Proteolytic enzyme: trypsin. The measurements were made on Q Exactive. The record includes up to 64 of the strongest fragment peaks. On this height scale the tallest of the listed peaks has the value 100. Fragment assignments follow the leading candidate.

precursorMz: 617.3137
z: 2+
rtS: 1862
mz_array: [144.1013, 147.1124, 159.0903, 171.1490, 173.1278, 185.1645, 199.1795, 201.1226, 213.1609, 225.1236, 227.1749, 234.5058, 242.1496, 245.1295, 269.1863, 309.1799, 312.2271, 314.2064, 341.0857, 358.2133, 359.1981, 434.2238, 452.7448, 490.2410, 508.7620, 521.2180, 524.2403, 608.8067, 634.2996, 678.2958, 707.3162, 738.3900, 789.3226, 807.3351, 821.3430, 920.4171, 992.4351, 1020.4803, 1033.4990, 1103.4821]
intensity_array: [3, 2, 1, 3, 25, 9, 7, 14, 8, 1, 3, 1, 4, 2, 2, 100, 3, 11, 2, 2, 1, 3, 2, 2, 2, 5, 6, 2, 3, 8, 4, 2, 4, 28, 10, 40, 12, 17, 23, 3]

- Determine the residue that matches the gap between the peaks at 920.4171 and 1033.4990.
  The two peaks differ by 113.0819; this matches leucine or isoleucine (L/I), residue mass 113.0841.

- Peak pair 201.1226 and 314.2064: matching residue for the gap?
  Between the peaks lies a gap of 113.0838, matching leucine or isoleucine (L/I), for which the residue mass is 113.0841.

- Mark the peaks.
  y1 at 147.1124, a2 at 173.1278, internal-LL-CO at 199.1795, b2 at 201.1226, internal-LL at 227.1749, b3 at 314.2064, y4 at 434.2238, y6 at 678.2958, y7-H2O at 789.3226, y7 at 807.3351, y8 at 920.4171, y9 at 1033.4990

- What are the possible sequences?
  SLLLEDETGEK
ID confidence: near certain

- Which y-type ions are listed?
  y1, y4, y6, y7, y8 and y9.

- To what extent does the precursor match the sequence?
  Referenced to the computed m/z of 617.3141, the error is -0.6 ppm.

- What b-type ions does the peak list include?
  b2 and b3.

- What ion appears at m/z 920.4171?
  mz=920.4171; ion=y8; description=the last 8 residues (LEDETGEK), charge 1+